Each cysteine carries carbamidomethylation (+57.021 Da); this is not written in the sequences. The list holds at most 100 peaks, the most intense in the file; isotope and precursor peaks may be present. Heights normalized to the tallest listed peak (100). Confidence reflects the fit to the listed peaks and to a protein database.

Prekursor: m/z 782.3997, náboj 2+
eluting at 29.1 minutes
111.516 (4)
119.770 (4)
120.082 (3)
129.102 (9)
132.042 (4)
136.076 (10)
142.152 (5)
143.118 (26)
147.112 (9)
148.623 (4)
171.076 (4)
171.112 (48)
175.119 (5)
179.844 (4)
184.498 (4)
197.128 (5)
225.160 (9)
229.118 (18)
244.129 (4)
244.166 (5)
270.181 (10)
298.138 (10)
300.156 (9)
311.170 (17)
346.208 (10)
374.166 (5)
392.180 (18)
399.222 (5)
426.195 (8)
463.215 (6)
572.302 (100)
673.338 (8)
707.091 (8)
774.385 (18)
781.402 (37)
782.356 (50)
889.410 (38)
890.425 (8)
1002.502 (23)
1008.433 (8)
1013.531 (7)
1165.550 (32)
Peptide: VAVEYLDTTPEAQK
Match confidence: confident, 99%
Monoisotopic mass: 1562.7828 Da
Error: +1.3 ppm
Matched intensity: 52%
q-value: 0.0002
Observed mass: 1562.785 Da
Residues the ladder does not order: V1-A2, L6-T9, P10-E11, A12-Q13
Ion assignments:
147.112,y1
346.208,y3
572.302,y5
1002.502,y9
171.112,b2
270.181,b3
399.222,b4
129.102,y1-18
143.118,a2
229.118,internal VE
298.138,internal PEA
300.156,internal AVE
392.180,internal VEY
426.195,internal PEAQ
463.215,internal AVEY
136.076,imm Y

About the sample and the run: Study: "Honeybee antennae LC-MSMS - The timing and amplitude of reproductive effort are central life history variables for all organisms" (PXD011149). The sample under study is from Apis mellifera. Proteolysis was carried out with trypsin. Mass spectrometer used: Q Exactive.